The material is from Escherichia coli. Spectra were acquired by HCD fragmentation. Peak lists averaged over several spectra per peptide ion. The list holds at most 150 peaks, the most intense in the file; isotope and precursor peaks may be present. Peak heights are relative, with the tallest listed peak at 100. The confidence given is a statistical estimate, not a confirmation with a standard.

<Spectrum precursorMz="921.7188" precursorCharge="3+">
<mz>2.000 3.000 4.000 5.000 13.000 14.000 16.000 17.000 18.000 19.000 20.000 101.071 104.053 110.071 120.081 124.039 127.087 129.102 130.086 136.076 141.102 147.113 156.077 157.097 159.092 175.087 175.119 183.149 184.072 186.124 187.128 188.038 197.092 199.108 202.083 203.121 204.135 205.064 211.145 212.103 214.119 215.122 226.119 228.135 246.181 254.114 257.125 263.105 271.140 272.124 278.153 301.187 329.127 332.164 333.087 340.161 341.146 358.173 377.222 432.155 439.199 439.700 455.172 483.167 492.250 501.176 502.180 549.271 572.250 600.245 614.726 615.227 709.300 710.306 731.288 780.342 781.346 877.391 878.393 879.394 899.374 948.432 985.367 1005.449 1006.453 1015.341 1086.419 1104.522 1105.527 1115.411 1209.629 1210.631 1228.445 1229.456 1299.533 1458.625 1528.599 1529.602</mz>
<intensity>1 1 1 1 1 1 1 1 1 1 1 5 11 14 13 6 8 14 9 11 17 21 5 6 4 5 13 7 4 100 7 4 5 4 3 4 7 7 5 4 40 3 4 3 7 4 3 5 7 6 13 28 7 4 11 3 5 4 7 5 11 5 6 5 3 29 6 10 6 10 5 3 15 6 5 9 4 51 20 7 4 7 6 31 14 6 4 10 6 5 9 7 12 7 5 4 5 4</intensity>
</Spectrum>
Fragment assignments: y1 +K = 147.113; y2 +M = 278.153; y3 +V = 377.222; y4 +D = 492.250; y5 +G = 549.271; y6 +C(+57.02) = 709.300; y7 +A = 780.342; y8 +P = 877.391; y8++ = 439.199; y9 +A = 948.432; y10 +G = 1005.449; y11 +V = 1104.522; b2 +NV = 214.119; b3 +G = 271.140; b4 +S = 358.173; b9 = 985.367; b11 +EN = 1228.445; b15 = 1528.599; y1-H2O = 129.102; y1-NH3 = 130.086; b2-NH3 = 197.092; b3-NH3 = 254.114; b4-H2O = 340.161; b4-NH3 = 341.146; a2 = 186.124; VG internal = 157.097; GSG-H2O internal = 184.072; GSG internal = 202.083; GAP internal = 226.119; VGA internal = 228.135; GDV internal = 272.124; PAC(+57.02) internal = 329.127; C(+57.02)GD internal = 333.087; C(+57.02)GDV internal = 432.155; PAC(+57.02)GD internal = 501.176; PAC(+57.02)GDV internal = 600.245; immonium M = 104.053; immonium F = 120.081; a2 13C = 187.128; b2 13C = 215.122; y8++ 13C = 439.700; PAC(+57.02)GD internal 13C = 502.180; y6 13C = 710.306; y7 13C = 781.346; y8 13C = 878.393; y8 13C2 = 879.394; y10 13C = 1006.453; y11 13C = 1105.527; b11 13C = 1229.456; b15 13C = 1529.602
Rank 1: NVGSFDNNDENVGSGMVGAPAC(+57.02)GDVMK, carrying a sodium ion in place of a proton (+21.982 Da) at an undetermined site (confidence 99%)
Source protein: Iron-sulfur cluster assembly scaffold protein IscU (iscU, P0ACD4)
Organism: Escherichia coli